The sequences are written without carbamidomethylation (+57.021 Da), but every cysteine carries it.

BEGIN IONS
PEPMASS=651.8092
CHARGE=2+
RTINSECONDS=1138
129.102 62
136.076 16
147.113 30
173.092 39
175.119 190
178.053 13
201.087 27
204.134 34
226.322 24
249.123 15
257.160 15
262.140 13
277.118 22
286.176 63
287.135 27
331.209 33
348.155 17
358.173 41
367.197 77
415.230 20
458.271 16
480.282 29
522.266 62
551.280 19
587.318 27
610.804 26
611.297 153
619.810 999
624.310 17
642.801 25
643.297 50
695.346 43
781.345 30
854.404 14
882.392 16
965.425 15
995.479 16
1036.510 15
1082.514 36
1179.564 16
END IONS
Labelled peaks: 175.119: y1+, 522.266: y4+, 781.345: b7+, 882.392: b8+, 257.160: y2-NH3+, 458.271: y4-CH4SO+, 587.318: y5-CH4SO+, 995.479: y9-CH4SO+, 1082.514: y10-CH4SO+, 854.404: a8+, 619.810: precursor-CH4SO++, 642.801: precursor-H2O++, 643.297: precursor-NH3++, 136.076: imm Y
Suggested sequence: RSYASSETM(+15.99)VR
Estimated confidence: 0.90
Mods: oxidation on M9
Molecular formula: C52H87N17O20S
Theoretical neutral mass: 1301.6034 Da
Precursor error: +0.3 ppm
Bonds covered: 3 of 10
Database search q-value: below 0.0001
Source protein: Glial fibrillary acidic protein (Gfap, P47819)
Species: Rattus norvegicus
Order not fixed by the main ion series: R1-E7, M9-V10

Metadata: The material is from Rattus norvegicus. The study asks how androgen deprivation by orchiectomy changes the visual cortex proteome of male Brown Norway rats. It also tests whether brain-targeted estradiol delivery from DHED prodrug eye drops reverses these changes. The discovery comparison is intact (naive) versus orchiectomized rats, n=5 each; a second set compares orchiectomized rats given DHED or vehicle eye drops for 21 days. Sample details: strain: Brown Norway; material: visual cortex. Protease for the digest: trypsin. The instrument in this experiment was Orbitrap Exploris 480.